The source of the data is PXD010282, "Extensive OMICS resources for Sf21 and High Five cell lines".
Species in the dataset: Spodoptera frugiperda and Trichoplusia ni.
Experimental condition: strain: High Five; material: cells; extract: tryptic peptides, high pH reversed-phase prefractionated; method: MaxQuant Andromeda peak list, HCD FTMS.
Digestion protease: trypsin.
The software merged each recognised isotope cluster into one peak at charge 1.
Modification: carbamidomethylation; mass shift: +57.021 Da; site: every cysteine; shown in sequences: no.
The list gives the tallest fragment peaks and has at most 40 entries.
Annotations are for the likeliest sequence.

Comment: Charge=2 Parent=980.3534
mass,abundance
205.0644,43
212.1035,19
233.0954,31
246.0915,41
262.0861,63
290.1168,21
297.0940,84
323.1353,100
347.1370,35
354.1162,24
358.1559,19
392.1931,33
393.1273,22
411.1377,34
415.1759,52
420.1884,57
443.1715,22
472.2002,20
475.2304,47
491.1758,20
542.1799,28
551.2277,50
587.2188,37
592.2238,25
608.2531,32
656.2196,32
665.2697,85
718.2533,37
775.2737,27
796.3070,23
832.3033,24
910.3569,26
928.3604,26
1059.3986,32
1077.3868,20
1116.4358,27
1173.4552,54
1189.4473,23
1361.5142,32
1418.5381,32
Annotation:
mz,ion
297.0940,y2 +M[+15.9949]M
354.1162,y3 +G
411.1377,y4 +G
542.1799,y5 +M
656.2196,y7 +GG
928.3604,b10
1059.3986,b11 +M
1116.4358,b12 +G
1173.4552,b13 +G
1361.5142,b15 +MG
1418.5381,b16 +G
233.0954,y2-CH4SO
290.1168,y3-CH4SO
347.1370,y4-CH4SO
393.1273,y4-H2O
592.2238,y7-CH4SO
323.1353,b3-H2O
420.1884,b4-H2O
551.2277,b5-H2O
608.2531,b6-H2O
665.2697,b7-H2O
796.3070,b8-H2O
910.3569,b10-H2O
205.0644,int GM[+15.9949]
212.1035,int PN
246.0915,int MGG
262.0861,int GGM[+15.9949]
Peptide: EPNPMGGMGGMGGMGGMGGM[+15.9949]M
Assignment confidence: 80%
Lower-ranked matches: EPNPMGGMGGMGGMGGMGGMM[+15.9949], probability 15%
Protein: Heat shock protein 60 (LOC113503680, A0A7E5WLA2)